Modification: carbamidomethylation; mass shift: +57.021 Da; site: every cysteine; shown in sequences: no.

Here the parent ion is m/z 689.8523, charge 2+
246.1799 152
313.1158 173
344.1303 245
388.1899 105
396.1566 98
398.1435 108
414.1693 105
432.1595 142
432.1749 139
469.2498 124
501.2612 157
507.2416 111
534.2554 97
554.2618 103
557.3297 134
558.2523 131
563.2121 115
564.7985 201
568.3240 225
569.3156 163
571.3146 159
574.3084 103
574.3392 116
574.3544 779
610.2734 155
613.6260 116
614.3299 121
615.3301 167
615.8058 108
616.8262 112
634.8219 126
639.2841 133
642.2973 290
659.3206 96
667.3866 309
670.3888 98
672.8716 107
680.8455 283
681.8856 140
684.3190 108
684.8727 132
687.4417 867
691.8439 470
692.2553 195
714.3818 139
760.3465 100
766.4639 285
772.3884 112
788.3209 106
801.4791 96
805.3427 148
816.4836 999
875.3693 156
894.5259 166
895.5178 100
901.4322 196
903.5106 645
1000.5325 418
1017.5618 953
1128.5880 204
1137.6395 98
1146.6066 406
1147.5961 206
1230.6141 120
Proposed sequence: MTENSEISQLVK
Certainty: firm
PTMs: none
Precursor error: +6.6 ppm
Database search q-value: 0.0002
Stretches of unproven order: M1-T2, S8-L10, V11-K12
Explained peaks: 246.18 y2, 344.13 b3-18, 432.17 TENS internal, 557.33 y5-17, 563.21 b5, 564.80 y10-18^2, 574.35 y5, 615.33 y11-18^2, 615.81 y11-17^2, 680.85 parent-18^2, 687.44 y6, 692.26 b6, 788.32 b7-17, 805.34 b7, 816.48 y7, 903.51 y8, 1000.53 y9-17, 1017.56 y9, 1128.59 y10-18, 1146.61 y10, 1230.61 y11-17

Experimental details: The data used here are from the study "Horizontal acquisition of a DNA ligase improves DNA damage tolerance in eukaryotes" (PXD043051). The origin of the sample is Adineta vaga. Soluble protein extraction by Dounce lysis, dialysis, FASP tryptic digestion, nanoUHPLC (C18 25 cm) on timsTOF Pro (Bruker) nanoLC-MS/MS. Recorded for this sample: material: whole animal soluble protein extract. The proteins had been digested by trypsin. Instrument used: timsTOF Pro.